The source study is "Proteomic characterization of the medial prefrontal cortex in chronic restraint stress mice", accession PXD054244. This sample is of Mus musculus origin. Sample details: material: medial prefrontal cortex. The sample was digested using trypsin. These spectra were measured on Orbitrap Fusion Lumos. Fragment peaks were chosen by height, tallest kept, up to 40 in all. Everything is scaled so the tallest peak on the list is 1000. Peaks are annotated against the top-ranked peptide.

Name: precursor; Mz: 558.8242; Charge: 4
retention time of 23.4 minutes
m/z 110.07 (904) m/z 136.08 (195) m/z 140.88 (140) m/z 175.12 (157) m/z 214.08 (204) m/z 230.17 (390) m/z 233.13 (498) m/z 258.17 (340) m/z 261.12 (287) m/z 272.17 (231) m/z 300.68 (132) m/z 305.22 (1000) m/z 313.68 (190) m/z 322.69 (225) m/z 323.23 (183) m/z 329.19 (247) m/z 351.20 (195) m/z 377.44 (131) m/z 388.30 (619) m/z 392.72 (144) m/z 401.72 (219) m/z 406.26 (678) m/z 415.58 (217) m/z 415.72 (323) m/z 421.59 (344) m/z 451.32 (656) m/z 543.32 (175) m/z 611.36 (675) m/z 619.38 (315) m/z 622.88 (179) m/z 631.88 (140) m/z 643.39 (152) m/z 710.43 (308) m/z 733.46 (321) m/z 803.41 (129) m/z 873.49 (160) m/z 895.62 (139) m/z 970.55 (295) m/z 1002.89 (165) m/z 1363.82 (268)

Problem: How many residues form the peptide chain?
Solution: 11 residues long.

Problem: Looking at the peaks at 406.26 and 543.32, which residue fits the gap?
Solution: The difference is 137.06, which corresponds to histidine (H), residue mass 137.06.

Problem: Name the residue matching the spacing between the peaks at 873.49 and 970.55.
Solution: The step is 97.06; proline (P) has residue mass 97.05 and matches it.

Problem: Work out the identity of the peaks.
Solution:
| m/z | ion |
|---|---|
| 451.32 | y1 |
| 611.36 | y2 |
| 710.43 | y3 |
| 873.49 | y4 |
| 970.55 | y5 |
| 406.26 | b1 |
| 543.32 | b2 |
| 272.17 | b2 2+ |
| 322.69 | b3 2+ |
| 351.20 | b4 2+ |
| 415.72 | b5 2+ |
| 631.88 | b6 2+ |
| 421.59 | b6 3+ |
| 313.68 | b3-H2O 2+ |
| 622.88 | b6-H2O 2+ |
| 233.13 | int. PY-CO |
| 261.12 | int. PY |
| 619.38 | int. GEK[+304.2071] |
| 110.07 | imm. H |
| 136.08 | imm. Y |
| 305.22 | intact tag |

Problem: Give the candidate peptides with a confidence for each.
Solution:
- [+304.2071]-THTGEK[+304.2071]PYVC[+57.0215]K[+304.2071] [secure, 99%]

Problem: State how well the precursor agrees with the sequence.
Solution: The m/z calculates to 558.8211, so the error is +5.5 ppm.

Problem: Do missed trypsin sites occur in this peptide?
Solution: Zero.